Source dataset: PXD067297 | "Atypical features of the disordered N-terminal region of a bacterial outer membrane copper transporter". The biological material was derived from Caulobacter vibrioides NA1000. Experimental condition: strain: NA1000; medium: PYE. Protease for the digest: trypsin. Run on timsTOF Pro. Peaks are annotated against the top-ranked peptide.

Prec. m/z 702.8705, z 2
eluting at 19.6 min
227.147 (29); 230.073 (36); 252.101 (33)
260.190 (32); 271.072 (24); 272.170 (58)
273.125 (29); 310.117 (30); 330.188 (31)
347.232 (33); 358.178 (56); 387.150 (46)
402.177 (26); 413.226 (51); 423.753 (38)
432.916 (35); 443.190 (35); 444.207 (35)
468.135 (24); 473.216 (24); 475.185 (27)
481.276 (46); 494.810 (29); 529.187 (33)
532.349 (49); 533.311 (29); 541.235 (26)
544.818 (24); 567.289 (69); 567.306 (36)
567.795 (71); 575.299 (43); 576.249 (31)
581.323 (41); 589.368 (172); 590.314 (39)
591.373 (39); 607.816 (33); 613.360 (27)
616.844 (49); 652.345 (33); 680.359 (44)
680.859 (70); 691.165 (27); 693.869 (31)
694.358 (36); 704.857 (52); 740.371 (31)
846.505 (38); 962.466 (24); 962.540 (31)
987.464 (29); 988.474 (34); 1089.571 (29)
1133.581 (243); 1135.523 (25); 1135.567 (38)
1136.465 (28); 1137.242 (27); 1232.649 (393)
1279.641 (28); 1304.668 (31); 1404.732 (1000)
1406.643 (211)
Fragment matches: 347.232 is y3, 387.150 is internal VGDD, 423.753 is y8^2, 444.207 is b5, 481.276 is y9^2, 532.349 is y4, 541.235 is b6-H2O, 567.289 is y11^2, 567.795 is y11^2 iso1, 589.368 is y5, 607.816 is y12-H2O^2, 652.345 is y13^2, 693.869 is p-H2O^2, 694.358 is p-NH3^2, 846.505 is y8, 1133.581 is y11, 1232.649 is y12, 1404.732 is p
Rank 1: TAVGDDSGLGK(+57.02)SLK [0.85]
Molecular formula: C58H101N17O23; Monoisotopic mass: 1403.7256 Da; Cleavages seen: 8 of 13; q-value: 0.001; Source protein: Nonspecific lipid-transfer protein (CCNA_02337, A0A0H3CBU0); Precursor neutral mass: 1403.726 Da; Stretches of unproven order: G4-D5, S7-L9, S12-K14